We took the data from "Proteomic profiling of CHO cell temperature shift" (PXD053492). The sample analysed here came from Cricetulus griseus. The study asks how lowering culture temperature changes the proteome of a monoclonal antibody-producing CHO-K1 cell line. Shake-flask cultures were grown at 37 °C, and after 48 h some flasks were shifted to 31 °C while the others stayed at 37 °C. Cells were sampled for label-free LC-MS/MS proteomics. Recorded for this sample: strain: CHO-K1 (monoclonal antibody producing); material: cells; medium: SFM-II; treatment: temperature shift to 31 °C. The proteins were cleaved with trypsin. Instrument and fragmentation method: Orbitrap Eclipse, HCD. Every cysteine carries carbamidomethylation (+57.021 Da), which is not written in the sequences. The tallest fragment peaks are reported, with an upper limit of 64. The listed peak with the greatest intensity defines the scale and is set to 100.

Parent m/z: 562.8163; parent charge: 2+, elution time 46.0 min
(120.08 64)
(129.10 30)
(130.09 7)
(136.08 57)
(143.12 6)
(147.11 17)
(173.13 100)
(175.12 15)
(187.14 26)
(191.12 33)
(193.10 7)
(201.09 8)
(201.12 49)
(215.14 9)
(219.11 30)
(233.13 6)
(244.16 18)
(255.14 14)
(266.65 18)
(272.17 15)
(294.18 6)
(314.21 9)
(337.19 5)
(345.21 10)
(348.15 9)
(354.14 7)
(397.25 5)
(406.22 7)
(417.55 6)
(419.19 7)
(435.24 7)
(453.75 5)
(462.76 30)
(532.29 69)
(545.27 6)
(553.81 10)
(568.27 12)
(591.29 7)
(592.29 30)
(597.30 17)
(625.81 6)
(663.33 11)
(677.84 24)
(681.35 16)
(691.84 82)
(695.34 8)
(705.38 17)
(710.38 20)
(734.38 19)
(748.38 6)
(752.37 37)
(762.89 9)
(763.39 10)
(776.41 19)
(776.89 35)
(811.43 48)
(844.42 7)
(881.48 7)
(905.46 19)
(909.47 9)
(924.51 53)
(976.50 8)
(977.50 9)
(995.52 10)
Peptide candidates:
#1 SILTLSHEPK - 99%
Mods: none | Molecular formula: C50H85N13O16 | Error: -5.0 ppm | Intensity explained: 34% | Bond coverage: 6 of 9 | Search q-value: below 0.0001 | Stretches of unproven order: S1-I2, S6-E8
Peak identities: {"a2": 173.13, "y8": 924.51, "b2": 201.12, "y7": 811.43, "y8++": 462.76, "y1-H2O": 129.10, "y6": 710.38, "y2": 244.16, "y1": 147.11, "y5": 597.30, "parent-H2O++": 553.81, "b3": 314.21, "y1-NH3": 130.09, "SHE internal": 354.14, "y7++": 406.22, "y8-H2O++": 453.75, "b4-H2O": 397.25}